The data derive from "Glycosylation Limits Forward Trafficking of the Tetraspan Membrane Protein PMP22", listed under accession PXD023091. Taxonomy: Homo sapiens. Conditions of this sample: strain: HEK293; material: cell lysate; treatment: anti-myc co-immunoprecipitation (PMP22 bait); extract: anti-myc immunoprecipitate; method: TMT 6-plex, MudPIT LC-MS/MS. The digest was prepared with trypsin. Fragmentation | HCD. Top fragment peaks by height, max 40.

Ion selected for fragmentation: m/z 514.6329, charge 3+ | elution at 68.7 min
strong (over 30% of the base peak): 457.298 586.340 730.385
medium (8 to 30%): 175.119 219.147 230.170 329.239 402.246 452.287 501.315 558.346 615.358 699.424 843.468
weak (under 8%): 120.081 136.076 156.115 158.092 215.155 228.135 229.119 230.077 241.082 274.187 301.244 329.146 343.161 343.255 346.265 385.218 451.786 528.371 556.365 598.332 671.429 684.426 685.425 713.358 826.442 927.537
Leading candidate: (tmt)-VQEILDNVQVR (very high)
Mods: a TMT 6/10/11-plex tag on the N-terminus | Chemical formula: C64[13C]4H117N18[15N]O21 | Precursor mass error: -0.5 ppm | Matched intensity: 84% | Bond coverage: 10 of 10 | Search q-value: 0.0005 | Protein: Centriolar coiled-coil protein of 110 kDa (CCP110, O43303) | Residues: 82-92 | Order taken from the database: none
Fragment assignments: {"b3": 586.340, "b2": 457.298, "y6": 730.385, "a3": 558.346, "y5": 615.358, "b4": 699.424, "b1": 329.239, "y7": 843.468, "y1": 175.119, "y3": 402.246, "cleaved tag": 230.170, "y4": 501.315, "internal DN": 230.077, "a4": 671.429, "a1": 301.244, "y6-NH3": 713.358, "internal VQ": 228.135, "y1-NH3": 158.092, "y2": 274.187, "b6": 927.537, "y5-NH3": 598.332, "y7-NH3": 826.442, "internal LD": 229.119, "internal DNV": 329.146, "internal LDN": 343.161, "y3-NH3": 385.218}